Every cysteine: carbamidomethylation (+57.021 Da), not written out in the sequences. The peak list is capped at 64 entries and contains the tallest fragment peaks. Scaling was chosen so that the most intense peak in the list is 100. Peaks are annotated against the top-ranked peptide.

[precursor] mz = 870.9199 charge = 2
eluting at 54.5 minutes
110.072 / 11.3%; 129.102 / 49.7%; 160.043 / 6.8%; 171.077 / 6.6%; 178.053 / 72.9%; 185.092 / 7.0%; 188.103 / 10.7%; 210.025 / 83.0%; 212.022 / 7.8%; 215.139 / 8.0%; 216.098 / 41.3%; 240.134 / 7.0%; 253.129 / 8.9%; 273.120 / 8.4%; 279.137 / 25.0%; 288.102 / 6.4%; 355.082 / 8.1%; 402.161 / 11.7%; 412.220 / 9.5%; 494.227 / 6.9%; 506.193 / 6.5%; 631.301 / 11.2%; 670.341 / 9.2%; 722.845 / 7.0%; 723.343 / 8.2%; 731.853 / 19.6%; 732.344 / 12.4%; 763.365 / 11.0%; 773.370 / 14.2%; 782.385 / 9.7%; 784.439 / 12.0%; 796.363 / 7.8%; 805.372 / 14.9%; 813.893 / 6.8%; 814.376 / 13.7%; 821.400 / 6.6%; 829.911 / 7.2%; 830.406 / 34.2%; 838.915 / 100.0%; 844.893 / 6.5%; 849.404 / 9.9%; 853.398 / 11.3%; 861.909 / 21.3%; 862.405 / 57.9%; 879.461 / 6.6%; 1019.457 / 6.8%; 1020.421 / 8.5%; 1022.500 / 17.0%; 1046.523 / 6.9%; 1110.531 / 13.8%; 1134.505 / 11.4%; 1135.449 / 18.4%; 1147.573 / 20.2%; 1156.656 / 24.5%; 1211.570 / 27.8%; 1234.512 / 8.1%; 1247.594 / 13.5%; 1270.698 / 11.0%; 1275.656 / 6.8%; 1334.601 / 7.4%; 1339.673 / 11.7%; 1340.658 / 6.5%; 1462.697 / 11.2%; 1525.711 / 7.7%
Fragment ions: y2 +M[+15.9949]L at 279.14; y4 +SQ at 494.23; y9 at 1110.53; y10 +T at 1211.57; y11 +K at 1339.67; y11(2+) at 670.34; y13 +GE at 1525.71; y13(2+) at 763.37; y14(2+) +T at 813.89; b2 +NT at 216.10; b3 +G at 273.12; b4 +E at 402.16; b6 +KT at 631.30; b7 +T at 732.34; b10 +MRD at 1134.51; b11 +L at 1247.59; b13 +SQ at 1462.70; b13(2+) at 731.85; b14(2+) +M[+15.9949] at 805.37; y2-64 at 215.14; y9-64 at 1046.52; y10-64 at 1147.57; b13-18(2+) at 722.85; b13-17(2+) at 723.34; b14-18(2+) at 796.36; a2 at 188.10; p-64(2+) at 838.92; p-18(2+) at 861.91; p-17(2+) at 862.41
Candidate: NTGEKTTMRDLSQM[+15.9949]L
Estimated confidence: 0.99
PTMs: oxidation on M14
Elemental formula: C69H121N21O27S2
Monoisotopic mass: 1739.8182 Da
Precursor error: +4.0 ppm
Explained intensity: 49%
Bonds covered: 11 of 14
Species: Homo sapiens
Precursor neutral mass: 1739.825 Da

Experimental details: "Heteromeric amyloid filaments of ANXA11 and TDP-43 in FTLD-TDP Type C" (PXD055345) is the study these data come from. Biological source: Homo sapiens. Proteins were cut into peptides with chymotrypsin. Peptides were fragmented with HCD and the spectra were recorded on Q Exactive Plus.